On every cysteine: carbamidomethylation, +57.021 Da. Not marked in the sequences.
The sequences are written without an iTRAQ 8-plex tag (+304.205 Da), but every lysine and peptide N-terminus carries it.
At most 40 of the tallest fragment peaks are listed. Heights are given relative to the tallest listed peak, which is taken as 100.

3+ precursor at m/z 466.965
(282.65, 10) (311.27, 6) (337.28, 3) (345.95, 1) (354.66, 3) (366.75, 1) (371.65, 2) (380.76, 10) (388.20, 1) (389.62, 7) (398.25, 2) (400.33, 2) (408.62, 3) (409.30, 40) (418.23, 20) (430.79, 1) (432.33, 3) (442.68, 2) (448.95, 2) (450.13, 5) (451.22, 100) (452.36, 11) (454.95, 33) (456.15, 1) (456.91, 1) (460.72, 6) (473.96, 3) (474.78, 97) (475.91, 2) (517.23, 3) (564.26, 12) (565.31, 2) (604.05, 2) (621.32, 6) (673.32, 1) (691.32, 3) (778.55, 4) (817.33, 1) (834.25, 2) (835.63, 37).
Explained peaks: 451.22 y1; 564.26 y2; 282.65 y2(2+); 621.32 y3; 311.27 y3(2+); 354.66 y4(2+); 398.25 y5(2+); 418.23 b1; 517.23 b2; 691.32 b4; 474.78 b7(2+); 337.28 b4-H2O(2+); 380.76 b5-H2O(2+); 409.30 b6-H2O(2+); 452.36 y1+i; 565.31 y2+i
Candidate: LVSSSGIK [99%]
PTMs: only the fixed ones | Formula: C48[13C]14H111N15[15N]2O18 | Monoisotopic mass: 1397.8703 Da | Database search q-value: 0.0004 | From protein: Eukaryotic peptide chain release factor GTP-binding subunit (SUP35, P05453) | Neutral mass: 1397.873 Da | Order taken from the database: none

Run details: The sample analysed here came from Saccharomyces cerevisiae. The peptides come from proteins digested with trypsin. Fragmentation: CID. Fragment masses are of low resolution, good to about 0.5 m/z.